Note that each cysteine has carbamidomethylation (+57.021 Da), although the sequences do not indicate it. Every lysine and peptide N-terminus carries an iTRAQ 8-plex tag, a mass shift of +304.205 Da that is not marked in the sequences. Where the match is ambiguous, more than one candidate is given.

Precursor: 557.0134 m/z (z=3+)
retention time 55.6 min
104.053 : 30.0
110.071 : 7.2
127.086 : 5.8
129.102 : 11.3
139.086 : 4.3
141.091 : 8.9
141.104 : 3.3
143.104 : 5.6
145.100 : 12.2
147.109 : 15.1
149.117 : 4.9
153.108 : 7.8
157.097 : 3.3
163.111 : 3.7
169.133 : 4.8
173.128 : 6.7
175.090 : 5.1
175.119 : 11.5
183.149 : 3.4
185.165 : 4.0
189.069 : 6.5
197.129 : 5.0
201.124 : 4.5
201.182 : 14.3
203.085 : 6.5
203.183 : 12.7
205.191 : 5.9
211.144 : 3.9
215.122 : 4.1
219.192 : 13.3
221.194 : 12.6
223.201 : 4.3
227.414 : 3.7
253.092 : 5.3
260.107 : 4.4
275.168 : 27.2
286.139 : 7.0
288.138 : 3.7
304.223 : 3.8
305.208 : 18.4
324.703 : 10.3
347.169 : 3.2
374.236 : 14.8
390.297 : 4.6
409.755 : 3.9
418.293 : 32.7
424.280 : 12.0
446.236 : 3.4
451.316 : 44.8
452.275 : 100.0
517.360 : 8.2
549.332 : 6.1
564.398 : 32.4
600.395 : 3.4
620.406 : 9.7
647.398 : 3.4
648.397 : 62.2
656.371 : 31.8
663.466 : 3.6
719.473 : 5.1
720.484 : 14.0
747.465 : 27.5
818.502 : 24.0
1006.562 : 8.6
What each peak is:
  451.316 y1
  564.398 y2
  663.466 y3
  720.484 y4
  374.236 y8^3
  452.275 b1
  549.332 b2
  648.397 b3
  747.465 b4
  818.502 b5
  1006.562 b7
  424.280 a1
  620.406 a3
  719.473 a4
  129.102 int GV-CO
  157.097 int GV
  169.133 int PV-CO
  175.090 int AM-CO
  189.069 int MG
  197.129 int PV
  203.085 int AM
  260.107 int AMG
  104.053 M immonium
  305.208 tag ion
Candidates:
1) FPVVAMGVLK (firm, 99%)
Modified residues: only the fixed ones; Share of listed intensity explained: 58%; Backbone bonds with an ion: 9 of 9; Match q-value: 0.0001; Protein: Negative elongation factor complex member C/D (NELFCD, A0A452FK38); Protein's organism: Capra hircus; Order taken from the database: none

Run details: Taxon: Capra hircus. Experimental condition: strain: Anhui white goat; material: ovary; itraq mix: prepubertal and pubertal ovaries. Peptides were produced with trypsin as the protease. Mass spectrometer used: Q Exactive HF.